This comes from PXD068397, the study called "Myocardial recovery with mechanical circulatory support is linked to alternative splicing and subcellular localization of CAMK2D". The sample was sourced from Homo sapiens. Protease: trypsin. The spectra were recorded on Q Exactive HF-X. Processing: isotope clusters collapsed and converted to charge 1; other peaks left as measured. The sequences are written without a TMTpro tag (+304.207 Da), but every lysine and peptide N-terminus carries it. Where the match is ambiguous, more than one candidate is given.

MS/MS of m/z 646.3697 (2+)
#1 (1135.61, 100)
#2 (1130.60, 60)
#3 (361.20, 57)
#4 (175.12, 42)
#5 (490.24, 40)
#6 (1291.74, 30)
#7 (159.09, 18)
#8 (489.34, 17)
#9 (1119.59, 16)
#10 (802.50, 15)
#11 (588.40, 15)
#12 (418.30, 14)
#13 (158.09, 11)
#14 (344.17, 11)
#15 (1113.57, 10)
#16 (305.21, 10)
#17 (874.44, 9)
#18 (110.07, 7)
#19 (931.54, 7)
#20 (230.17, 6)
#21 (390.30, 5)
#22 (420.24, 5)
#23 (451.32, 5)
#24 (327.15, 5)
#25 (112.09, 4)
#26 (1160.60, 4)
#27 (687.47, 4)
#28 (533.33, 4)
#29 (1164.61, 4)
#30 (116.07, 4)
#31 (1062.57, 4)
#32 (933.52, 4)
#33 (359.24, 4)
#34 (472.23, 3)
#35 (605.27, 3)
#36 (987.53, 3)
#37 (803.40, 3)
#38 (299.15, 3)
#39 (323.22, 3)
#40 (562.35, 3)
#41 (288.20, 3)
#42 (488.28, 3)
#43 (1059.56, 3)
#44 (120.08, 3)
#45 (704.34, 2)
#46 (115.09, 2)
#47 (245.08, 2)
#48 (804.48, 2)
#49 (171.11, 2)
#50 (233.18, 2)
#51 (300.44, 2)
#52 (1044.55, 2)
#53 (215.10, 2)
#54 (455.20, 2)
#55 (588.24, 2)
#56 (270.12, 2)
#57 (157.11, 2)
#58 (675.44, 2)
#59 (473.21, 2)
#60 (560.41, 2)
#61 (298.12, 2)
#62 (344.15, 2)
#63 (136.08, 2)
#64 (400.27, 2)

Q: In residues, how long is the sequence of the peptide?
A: The peptide has 8 residues.

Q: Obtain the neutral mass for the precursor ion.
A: Taking the proton mass 1.00728 off the m/z and then multiplying by 2 gives 1290.725 Da.

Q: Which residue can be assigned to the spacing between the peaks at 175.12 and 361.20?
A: With a residue mass of 186.08, tryptophan (W) matches the gap of 186.08.

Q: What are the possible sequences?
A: LAVVDEWR
Confidence: 99%

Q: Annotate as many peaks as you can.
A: imm(R-NH3) (112.09); y1-H2O (157.11); y1-NH3 (158.09); imm(W) (159.09); internal-AV (171.11); y1 (175.12); internal-VD (215.10); internal-DE (245.08); intact tag (305.21); internal-VDE (344.15); y2-NH3 (344.17); y2 (361.20); a1 (390.30); b1 (418.30); y3-H2O (472.23); y3-NH3 (473.21); b2 (489.34); y3 (490.24); a3 (560.41); y4-NH3 (588.24); b3 (588.40); y4 (605.27); b4 (687.47); y5 (704.34); b5 (802.50); y6 (803.40); y7 (874.44); b6 (931.54); parent (1291.74)

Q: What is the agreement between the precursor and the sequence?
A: Calculated m/z 646.3701 implies an error of -0.6 ppm.

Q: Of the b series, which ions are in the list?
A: b1, b2, b3, b4, b5 and b6.